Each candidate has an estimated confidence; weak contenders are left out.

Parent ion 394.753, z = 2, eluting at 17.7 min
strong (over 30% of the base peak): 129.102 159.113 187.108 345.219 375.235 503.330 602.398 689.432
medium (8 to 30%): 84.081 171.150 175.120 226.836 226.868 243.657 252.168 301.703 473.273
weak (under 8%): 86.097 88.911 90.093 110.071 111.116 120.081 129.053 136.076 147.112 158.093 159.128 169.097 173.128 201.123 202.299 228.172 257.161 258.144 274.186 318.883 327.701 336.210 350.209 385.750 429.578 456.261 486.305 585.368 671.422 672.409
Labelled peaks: 503.330: y4+ | 159.113: a2+ | 689.432: y6+ | 375.235: y3+ | 345.219: y6++ | 602.398: y5+ | 187.108: b2+ | 84.081: K-NH3 immonium | 252.168: y4++ | 175.120: y1+ | 301.703: y5++ | 243.657: y4-NH3++ | 486.305: y4-NH3+ | 274.186: y2+ | 385.750: prec-H2O++ | 672.409: y6-NH3+ | 169.097: b2-H2O+ | 336.210: y6-H2O++ | 585.368: y5-NH3+ | 257.161: y2-NH3+ | 173.128: int TV-CO | 201.123: int TV | 228.172: int VK | 671.422: y6-H2O+ | 158.093: y1-NH3+
Best match: VSVKTVR 99%
Modifications: none
Molecular formula: C34H65N11O10
Theoretical neutral mass: 787.4916 Da
Share of listed intensity explained: 73%
Cleavages seen: 6 of 6
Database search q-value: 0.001
From protein: Serotransferrin (TF, A0A5F5PPA5)
Location: 20-26
Taxon: Equus caballus
Specificity: one end was not made by the enzyme
Order taken from the database: none

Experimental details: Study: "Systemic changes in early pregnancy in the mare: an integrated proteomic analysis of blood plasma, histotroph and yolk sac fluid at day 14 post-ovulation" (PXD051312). The origin of the sample is Equus caballus. Conditions of this sample: health: non-pregnant; time: day 14 post-ovulation. enzyme=trypsin. The peptide ions were fragmented by HCD.